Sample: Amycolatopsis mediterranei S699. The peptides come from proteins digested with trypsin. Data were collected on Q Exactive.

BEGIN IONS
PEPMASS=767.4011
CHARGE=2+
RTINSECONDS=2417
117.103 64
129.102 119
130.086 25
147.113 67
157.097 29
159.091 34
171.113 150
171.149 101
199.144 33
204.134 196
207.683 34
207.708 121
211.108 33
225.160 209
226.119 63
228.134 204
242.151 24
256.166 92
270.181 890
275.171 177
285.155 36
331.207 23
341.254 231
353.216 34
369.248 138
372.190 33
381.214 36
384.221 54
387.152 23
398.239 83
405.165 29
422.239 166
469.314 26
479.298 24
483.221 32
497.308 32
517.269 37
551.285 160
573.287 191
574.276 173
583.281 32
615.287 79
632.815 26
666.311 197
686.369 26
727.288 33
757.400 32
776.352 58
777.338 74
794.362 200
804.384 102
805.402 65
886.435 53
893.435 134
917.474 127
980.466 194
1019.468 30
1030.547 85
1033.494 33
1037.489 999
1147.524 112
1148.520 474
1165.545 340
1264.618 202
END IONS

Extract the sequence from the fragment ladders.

From precursor m/z 767.4011 and charge 2+, the neutral mass comes to 1532.788 Da.

y series read C-terminus first; origin at water plus a proton (19.018):
y1 147.113: +128.095 = K
y2 204.134: +57.021 = G
y3 275.171: +71.037 = A
y4 422.239: +147.068 = F
y5 551.285: +129.046 = E
y6 666.311: +115.026 = D
y7 794.362: +128.051 = Q
y8 893.435: +99.073 = V
y9 980.466: +87.031 = S
y10 1037.489: +57.023 = G
y11 1165.545: +128.056 = Q
y12 1264.618: +99.073 = V
Remaining mass between the last y ion and MH+: 269.18 = a gap that could be L/I + R

The b ions, taken from the N-terminus, build up from a proton (1.007):
b2 171.113: +170.106 = a gap that could be A + V, or G + L/I
b3 270.181: +99.068 = V
b4 369.248: +99.067 = V
b5 497.308: +128.060 = Q

Together the steps give [gap 170.106]VVQGSVQDEFAGK, with each open stretch written as its mass.

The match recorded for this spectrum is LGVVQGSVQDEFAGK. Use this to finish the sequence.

170.106 = LG (calculated 170.106)
The whole peptide comes to 1532.783 Da, against 1532.788 measured.

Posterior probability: 99%
Fragment assignments: 1037.489 = y10, 270.181 = b3, 1148.520 = y11-NH3, 1165.545 = y11, 341.254 = a4, 228.134 = int VQ, 1264.618 = y12, 794.362 = y7, 666.311 = y6, 204.134 = y2, 980.466 = y9, 275.171 = y3, 574.276 = y11-H2O++, 422.239 = y4, 551.285 = y5, 171.113 = b2, 369.248 = b4, 893.435 = y8, 129.102 = y1-H2O, 171.149 = int VV-CO, 256.166 = int GVV, 777.338 = y7-NH3, 147.113 = y1, 776.352 = y7-H2O, 384.221 = int GVVQ, 285.155 = int VQG, 372.190 = int VQGS, 199.144 = int VV, 583.281 = y11++, 497.308 = b5, 157.097 = int GV, 632.815 = y12++, 469.314 = a5, 130.086 = y1-NH3, 479.298 = b5-H2O
Looks chimeric with: TTSDVLLTADADGVR, charge 2, m/z 767.39; its peaks: 331.207 = y3, 517.269 = y5, 804.384 = y8, 917.474 = y9, 1030.547 = y10